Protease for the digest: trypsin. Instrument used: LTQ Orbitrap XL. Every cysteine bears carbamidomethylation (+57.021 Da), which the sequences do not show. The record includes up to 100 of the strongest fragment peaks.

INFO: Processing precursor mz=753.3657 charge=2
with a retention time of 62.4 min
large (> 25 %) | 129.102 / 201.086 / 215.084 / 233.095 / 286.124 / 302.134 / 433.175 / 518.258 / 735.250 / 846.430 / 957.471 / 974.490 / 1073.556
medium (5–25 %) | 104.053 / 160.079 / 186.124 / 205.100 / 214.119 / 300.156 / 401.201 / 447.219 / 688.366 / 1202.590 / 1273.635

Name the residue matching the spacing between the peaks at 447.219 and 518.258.
Between the peaks lies a gap of 71.039, matching alanine (A), for which the residue mass is 71.037.

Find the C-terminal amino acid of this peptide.
K, that is, lysine.

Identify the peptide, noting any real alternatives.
{"MTAEVQGTAVANGEK": "near certain"}

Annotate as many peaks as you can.
846.43 y9, 974.49 y10, 1073.56 y11, 433.18 b4, 957.47 y10-17, 286.12 b3-18, 518.26 y5, 201.09 int(AE), 215.08 b2-18, 233.10 b2, 129.10 y1-18, 302.13 int(TAE), 300.16 int(AEV), 401.20 int(TAEV), 688.37 y7, 104.05 imm(M), 205.10 a2, 447.22 y4, 1202.59 y12, 1273.64 y13